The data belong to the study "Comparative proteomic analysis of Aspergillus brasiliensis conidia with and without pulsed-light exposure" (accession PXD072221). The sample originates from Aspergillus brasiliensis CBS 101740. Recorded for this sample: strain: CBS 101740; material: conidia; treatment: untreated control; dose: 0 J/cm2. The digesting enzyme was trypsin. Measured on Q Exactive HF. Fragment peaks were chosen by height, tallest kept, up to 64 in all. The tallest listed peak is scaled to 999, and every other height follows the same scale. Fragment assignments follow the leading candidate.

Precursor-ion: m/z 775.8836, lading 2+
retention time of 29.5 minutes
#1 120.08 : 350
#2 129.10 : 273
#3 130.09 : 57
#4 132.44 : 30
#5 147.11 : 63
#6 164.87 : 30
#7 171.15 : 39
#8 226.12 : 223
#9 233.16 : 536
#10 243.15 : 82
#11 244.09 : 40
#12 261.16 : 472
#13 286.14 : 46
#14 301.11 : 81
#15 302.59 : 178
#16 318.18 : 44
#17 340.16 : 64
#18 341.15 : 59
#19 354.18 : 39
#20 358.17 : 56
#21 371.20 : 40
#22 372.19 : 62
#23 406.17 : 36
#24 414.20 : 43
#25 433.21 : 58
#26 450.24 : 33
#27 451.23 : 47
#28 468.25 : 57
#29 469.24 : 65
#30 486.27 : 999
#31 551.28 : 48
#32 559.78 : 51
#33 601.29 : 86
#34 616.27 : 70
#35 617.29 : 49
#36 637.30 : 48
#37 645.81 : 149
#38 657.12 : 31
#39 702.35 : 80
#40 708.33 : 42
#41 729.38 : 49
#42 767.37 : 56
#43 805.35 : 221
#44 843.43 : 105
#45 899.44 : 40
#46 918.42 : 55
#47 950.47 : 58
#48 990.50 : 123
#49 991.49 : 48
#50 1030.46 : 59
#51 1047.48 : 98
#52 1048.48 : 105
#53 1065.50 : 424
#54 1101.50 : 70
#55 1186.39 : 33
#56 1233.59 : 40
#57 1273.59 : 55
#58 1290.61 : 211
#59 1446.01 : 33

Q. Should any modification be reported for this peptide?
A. No modifications to list.

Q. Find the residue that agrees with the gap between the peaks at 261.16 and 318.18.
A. They sit 57.02 apart, and that matches glycine (G) (residue mass 57.02).

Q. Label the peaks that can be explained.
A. {"y1": 147.11, "y4": 486.27, "y5": 601.29, "y6": 729.38, "y7": 843.43, "y8": 990.50, "y9^2+": 559.78, "y10": 1233.59, "y10^2+": 617.29, "y12^2+": 702.35, "b2": 261.16, "b3": 318.18, "b4": 433.21, "b6": 708.33, "b8": 950.47, "b9": 1065.50, "b11": 1290.61, "b11^2+": 645.81, "y1-18": 129.10, "y1-17": 130.09, "y3-18": 371.20, "y3-17": 372.19, "y4-18": 468.25, "y4-17": 469.24, "y9-17^2+": 551.28, "b2-18": 243.15, "b7-17": 805.35, "b9-18": 1047.48, "b9-17": 1048.48, "b11-17": 1273.59, "b11-17^2+": 637.30, "a2": 233.16, "prec-17^2+": 767.37, "internal PQ": 226.12, "internal DQ": 244.09, "internal GDQ": 301.11, "internal DPQ": 341.15, "internal NKD": 358.17, "internal LGDQ": 414.20, "Imm-F": 120.08}

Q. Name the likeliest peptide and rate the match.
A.
- FLGDQFNKDPQNK, 99%

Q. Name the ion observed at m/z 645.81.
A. Peak m/z 645.81 -> b11^2+: the first 11 residues (FLGDQFNKDPQ), charge 2+.

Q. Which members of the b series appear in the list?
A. b2, b3, b4, b6, b8, b9 and b11.

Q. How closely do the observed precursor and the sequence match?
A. The mass error is +0.1 ppm, as the calculated m/z is 775.8835.

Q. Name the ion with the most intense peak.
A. Ion: y4. m/z: 486.27. Corresponds to the last 4 residues (PQNK), charge 1+.